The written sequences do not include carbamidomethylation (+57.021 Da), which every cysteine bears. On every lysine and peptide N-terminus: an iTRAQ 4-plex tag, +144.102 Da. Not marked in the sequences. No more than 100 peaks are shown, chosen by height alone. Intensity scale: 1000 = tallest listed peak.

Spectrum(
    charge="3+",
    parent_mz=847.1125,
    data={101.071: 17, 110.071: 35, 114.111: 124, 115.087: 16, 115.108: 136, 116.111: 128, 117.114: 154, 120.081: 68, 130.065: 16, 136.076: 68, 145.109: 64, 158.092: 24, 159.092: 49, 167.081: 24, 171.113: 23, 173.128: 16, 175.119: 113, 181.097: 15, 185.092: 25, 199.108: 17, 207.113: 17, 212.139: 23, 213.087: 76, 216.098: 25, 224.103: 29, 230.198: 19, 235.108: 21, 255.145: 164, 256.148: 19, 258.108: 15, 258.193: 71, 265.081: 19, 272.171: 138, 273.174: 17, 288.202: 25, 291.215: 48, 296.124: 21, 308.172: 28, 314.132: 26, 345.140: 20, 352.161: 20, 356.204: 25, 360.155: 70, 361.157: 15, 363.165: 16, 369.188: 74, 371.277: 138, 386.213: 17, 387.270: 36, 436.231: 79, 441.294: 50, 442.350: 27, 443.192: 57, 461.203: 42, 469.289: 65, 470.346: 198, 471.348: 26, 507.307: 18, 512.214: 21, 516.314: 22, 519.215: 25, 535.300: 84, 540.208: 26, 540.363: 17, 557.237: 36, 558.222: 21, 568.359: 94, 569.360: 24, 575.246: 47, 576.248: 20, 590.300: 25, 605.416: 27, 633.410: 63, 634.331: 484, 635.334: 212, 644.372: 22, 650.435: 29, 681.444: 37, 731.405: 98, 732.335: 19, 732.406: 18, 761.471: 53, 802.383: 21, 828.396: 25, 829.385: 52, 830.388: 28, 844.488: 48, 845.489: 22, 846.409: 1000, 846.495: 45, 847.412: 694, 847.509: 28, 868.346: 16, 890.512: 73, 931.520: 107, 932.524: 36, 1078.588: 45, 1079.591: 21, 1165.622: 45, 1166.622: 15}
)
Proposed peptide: LIVYQEPTDGNSFSLSQEVLR (prob. 99%)
Mods: only the fixed ones | Molecular formula: C110[13C]3H179N28[15N]O37 | Matched intensity: 33% | Stretches of unproven order: P7-N11
What each peak is: 175.119 y1 | 288.202 y2 | 387.270 y3 | 516.314 y4 | 644.372 y5 | 731.405 y6 | 844.488 y7 | 931.520 y8 | 1078.588 y9 | 1165.622 y10 | 258.193 b1 | 371.277 b2 | 470.346 b3 | 633.410 b4 | 761.471 b5 | 890.512 b6 | 158.092 y1-17 | 230.198 a1 | 442.350 a3 | 605.416 a4 | 296.124 internal PTD-18 | 314.132 internal PTD | 345.140 internal SQE | 101.071 immonium Q | 120.081 immonium F | 136.076 immonium Y | 145.109 whole tag | 114.111 tag reporter | 115.108 tag reporter | 116.111 tag reporter | 117.114 tag reporter | 471.348 b3 iso1 | 732.406 y6 iso1 | 845.489 y7 iso1 | 932.524 y8 iso1 | 1079.591 y9 iso1 | 1166.622 y10 iso1

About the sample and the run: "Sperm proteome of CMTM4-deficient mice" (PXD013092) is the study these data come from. The sample comes from Mus musculus. Conditions of this sample: material: sperm; itraq mix: Cmtm4 knockout and wild type. Proteins were cut into peptides with trypsin. The mass spectrometer used for acquisition was Q Exactive.